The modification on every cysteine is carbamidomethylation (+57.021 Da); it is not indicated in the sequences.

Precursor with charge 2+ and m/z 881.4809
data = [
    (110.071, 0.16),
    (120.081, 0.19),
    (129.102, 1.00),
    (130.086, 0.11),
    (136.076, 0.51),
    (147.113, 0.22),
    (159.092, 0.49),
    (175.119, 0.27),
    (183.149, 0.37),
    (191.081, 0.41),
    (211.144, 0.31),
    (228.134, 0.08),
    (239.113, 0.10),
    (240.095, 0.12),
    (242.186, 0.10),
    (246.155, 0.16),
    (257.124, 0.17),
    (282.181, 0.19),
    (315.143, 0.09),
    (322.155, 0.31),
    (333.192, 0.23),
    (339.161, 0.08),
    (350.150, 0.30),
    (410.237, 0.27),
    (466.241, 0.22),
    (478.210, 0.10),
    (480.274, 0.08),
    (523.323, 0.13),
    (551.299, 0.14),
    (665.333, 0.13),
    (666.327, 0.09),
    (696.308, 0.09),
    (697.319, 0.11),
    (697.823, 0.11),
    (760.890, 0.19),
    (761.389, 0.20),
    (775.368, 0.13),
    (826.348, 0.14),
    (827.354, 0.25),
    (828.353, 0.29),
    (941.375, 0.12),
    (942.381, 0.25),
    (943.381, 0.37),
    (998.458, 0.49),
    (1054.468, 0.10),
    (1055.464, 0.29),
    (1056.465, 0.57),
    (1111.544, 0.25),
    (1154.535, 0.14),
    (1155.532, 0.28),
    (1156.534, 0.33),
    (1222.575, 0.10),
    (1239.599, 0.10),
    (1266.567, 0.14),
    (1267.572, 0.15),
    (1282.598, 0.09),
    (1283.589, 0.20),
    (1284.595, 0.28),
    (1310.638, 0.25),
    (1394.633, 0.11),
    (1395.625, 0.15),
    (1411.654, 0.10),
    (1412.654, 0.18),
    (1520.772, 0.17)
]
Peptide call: LKPLAQIGSTSDAFWK, secure
Modified residues: none; Formula: C82H128N20O23; Monoisotopic mass: 1760.9461 Da; Bonds covered: 9 of 15; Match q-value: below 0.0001; From protein: Ashwin (Q922M7); Taxon: Mus musculus
Annotated peaks:
y1	147.113
y2	333.192
y4	551.299
y5	666.327
y9	998.458
y10	1111.544
y11	1239.599
y12	1310.638
y14	1520.772
y14²⁺	760.890
b2	242.186
y1-H2O	129.102
y1-NH3	130.086
y11-NH3	1222.575
int(PLA)	282.181
int(PLAQ)	410.237
int(PLAQI)	523.323
imm F	120.081
imm W	159.092
y14²⁺ isotope	761.389
Further peaks fit a co-eluting peptide: YWQQVIDMNDYQR (2+), giving y1 175.119, b2 350.150, y3 466.241, b3 478.210, y6 826.348, y7 941.375, y8 1054.468

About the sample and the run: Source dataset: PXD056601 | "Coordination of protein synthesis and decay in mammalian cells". Species sampled: Mus musculus. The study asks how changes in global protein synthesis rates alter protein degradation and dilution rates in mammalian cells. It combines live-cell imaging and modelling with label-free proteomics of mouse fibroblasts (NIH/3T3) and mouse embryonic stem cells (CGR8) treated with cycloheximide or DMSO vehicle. The peptides result from digestion with trypsin. Acquired on Orbitrap Exploris 480 with HCD.